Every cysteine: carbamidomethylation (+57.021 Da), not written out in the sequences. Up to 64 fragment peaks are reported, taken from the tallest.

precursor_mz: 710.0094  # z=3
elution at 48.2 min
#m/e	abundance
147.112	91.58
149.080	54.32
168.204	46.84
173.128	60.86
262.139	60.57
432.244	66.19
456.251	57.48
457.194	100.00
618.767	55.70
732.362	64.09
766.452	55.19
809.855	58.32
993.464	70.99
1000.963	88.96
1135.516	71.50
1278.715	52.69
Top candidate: KPTEEFFQQHNYFGLDK (90%)
Chemical formula: C99H138N24O29 | Monoisotopic mass: 2127.0062 Da | Error: +0.1 ppm | Share of listed intensity explained: 48% | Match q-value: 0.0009 | Protein match: UDP-N-acetylglucosamine diphosphorylase (ASPBRDRAFT_48891, A0A1L9U4I9) | Organism: Aspergillus brasiliensis | Residues the ladder does not order: K1-E4, E5-F6, F7-Q9, H10-F13, G14-L15
What each peak is:
147.112 → y1
262.139 → y2
432.244 → y4
456.251 → b4
457.194 → int PTEE
732.362 → b6
993.464 → y8

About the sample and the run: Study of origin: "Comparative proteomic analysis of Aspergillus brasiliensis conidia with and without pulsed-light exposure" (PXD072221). Source species: Aspergillus brasiliensis CBS 101740. Conditions of this sample: strain: CBS 101740; material: conidia; treatment: untreated control; dose: 0 J/cm2. Digestion was done with trypsin. Instrument | Q Exactive HF.